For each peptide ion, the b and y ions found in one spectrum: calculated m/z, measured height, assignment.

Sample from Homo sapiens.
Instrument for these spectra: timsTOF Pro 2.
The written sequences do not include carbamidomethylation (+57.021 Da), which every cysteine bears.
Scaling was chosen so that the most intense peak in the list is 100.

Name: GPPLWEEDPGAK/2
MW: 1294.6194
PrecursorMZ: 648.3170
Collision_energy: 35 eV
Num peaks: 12
252.134 66 b3
365.218 58 b4
372.224 100 y4
487.251 37 y5
551.298 23 b5
616.294 42 y6
680.340 25 b6
745.336 32 y7
924.410 30 b8
931.416 31 y8
1044.500 19 y9
1141.552 13 y10

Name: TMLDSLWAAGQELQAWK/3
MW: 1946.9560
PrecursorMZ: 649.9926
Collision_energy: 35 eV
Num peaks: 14
233.095 94 b2
333.192 84 y2
404.229 100 y3
461.206 31 b4
548.238 79 b5
644.328 12 y11^2
645.372 11 y5
661.323 40 b6
774.414 70 y6
902.473 56 y7
959.495 35 y8
1030.532 29 y9
1101.569 52 y10
1303.599 15 b12

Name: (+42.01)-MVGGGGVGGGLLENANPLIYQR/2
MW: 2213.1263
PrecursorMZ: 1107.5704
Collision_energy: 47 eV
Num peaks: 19
387.170 42 b4
444.191 45 b5
466.241 73 y3
501.213 100 b6
579.325 25 y4
600.281 28 b7
657.302 26 b8
714.324 42 b9
771.345 35 b10
789.462 51 y6
884.429 22 b11
903.505 48 y7
997.514 34 b12
1088.585 43 y9
1126.556 13 b13
1217.627 16 y10
1311.636 27 b15
1330.711 27 y11
1614.860 30 y15

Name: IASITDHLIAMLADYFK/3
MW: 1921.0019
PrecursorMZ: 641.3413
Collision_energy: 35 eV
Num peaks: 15
294.181 57 y2
457.245 65 y3
583.816 57 b11^2
643.309 47 y5
738.378 21 b7
756.393 8 y6
769.390 74 y13^2
851.462 100 b8
869.448 49 y15^2
888.455 36 b16^2
904.966 70 y16^2
958.470 83 y8
1071.554 40 y9
1166.624 43 b11
1184.638 58 y10

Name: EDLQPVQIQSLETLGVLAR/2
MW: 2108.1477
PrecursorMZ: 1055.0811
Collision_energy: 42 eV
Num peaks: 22
245.077 64 b2
246.156 100 y2
358.161 41 b3
359.240 58 y3
486.219 95 b4
515.330 58 y5
583.272 35 b5
628.414 17 y6
682.341 68 b6
729.462 29 y7
810.399 46 b7
858.504 27 y8
923.483 86 b8
971.588 36 y9
1051.542 21 b9
1058.620 21 y10
1138.574 52 b10
1186.679 16 y11
1299.763 74 y12
1427.822 46 y13
1526.890 19 y14
1623.943 78 y15

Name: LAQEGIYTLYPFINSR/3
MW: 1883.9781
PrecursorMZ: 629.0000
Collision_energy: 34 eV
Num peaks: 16
262.151 21 y2
367.203 17 y6^2
489.278 11 y4
499.251 31 b5
612.335 5 b6
636.346 30 y5
637.332 11 y10^2
733.399 100 y6
775.398 12 b7
876.446 6 b8
896.462 16 y7
989.530 11 b9
1009.547 12 y8
1110.594 4 y9
1152.594 2 b10
1273.658 3 y10